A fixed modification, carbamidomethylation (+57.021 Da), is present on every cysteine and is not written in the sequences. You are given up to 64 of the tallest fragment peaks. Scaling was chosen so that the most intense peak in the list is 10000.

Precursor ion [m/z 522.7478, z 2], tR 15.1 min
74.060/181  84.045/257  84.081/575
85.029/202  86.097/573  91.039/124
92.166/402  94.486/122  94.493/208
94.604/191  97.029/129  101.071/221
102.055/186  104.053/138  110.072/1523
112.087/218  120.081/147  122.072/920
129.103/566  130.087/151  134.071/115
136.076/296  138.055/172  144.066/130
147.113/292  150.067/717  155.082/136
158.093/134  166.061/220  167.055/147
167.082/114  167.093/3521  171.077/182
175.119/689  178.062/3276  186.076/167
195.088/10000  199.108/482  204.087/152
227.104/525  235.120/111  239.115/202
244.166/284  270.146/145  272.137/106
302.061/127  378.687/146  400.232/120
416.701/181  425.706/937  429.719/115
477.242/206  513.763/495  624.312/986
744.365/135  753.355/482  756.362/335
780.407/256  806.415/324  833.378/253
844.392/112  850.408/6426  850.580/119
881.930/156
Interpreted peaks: y1 175.12, y4 477.24, y5 624.31, y6 753.36, y7 850.41, y7²⁺ 425.71, b2 195.09, y1-NH3 158.09, y2-NH3 272.14, y7-NH3 833.38, y7-H2O²⁺ 416.70, a2 167.09, PE-CO internal 199.11, PE internal 227.10, HP internal 235.12, imm(T) 74.06, imm(E-H2O) 84.05, imm(E) 102.06, imm(H) 110.07, imm(R-NH3) 112.09, imm(F) 120.08
Candidate peptides:
1) GHPEFSTNR [secure, 99%]
Chemical formula: C44H65N15O15
Theoretical neutral mass: 1043.4785 Da
Backbone bonds with an ion: 5 of 8
Protein match: Ubiquitin carboxyl-terminal hydrolase 5 (Usp5, P56399)
Protein positions: 424-432
Taxon: Mus musculus
Measured neutral mass: 1043.481 Da
Residues the ladder does not order: G1-H2, S6-N8

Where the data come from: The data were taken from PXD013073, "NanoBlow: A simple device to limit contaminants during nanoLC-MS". organism=Mus musculus. Sample details: material: brain tryptic digest; dose: 100 ng peptide injected. Protease for the digest: trypsin. Data were collected with HCD fragmentation on Q Exactive.